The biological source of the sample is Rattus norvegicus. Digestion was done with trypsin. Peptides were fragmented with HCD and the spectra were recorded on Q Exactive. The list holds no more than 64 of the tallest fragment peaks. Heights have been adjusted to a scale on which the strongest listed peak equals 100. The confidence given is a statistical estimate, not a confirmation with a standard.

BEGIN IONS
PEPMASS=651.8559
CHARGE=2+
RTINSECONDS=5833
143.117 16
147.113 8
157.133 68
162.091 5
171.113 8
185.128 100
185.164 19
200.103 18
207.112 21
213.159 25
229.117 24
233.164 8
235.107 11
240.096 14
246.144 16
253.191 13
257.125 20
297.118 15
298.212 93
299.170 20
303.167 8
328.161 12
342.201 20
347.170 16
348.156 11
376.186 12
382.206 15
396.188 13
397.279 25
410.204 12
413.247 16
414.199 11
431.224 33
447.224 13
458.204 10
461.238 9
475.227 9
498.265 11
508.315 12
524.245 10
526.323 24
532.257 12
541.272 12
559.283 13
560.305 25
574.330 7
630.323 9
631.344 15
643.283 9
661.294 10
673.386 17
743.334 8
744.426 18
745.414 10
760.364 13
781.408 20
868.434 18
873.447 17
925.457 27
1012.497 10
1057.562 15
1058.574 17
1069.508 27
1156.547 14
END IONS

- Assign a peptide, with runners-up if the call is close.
  - AIIVEFAQQGLN | 0.99

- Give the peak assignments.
  246.144 -> y2; 303.167 -> y3; 431.224 -> y4; 559.283 -> y5; 630.323 -> y6; 185.128 -> b2; 298.212 -> b3; 397.279 -> b4; 526.323 -> b5; 673.386 -> b6; 744.426 -> b7; 1057.562 -> b10; 229.117 -> y2-NH3; 414.199 -> y4-NH3; 760.364 -> y7-NH3; 508.315 -> b5-H2O; 157.133 -> a2; 143.117 -> internal GL-CO; 171.113 -> internal GL; 185.164 -> internal IV-CO; 200.103 -> internal AQ; 213.159 -> internal IV; 257.125 -> internal QQ; 299.170 -> internal QGL; 328.161 -> internal AQQ; 342.201 -> internal IVE; 347.170 -> internal FAQ; 348.156 -> internal EFA; 376.186 -> internal VEF; 447.224 -> internal VEFA; 475.227 -> internal FAQQ; 1058.574 -> b10+i

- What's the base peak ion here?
  You are looking at b2 at m/z 185.128, which corresponds to the first 2 residues (AI), charge 1+.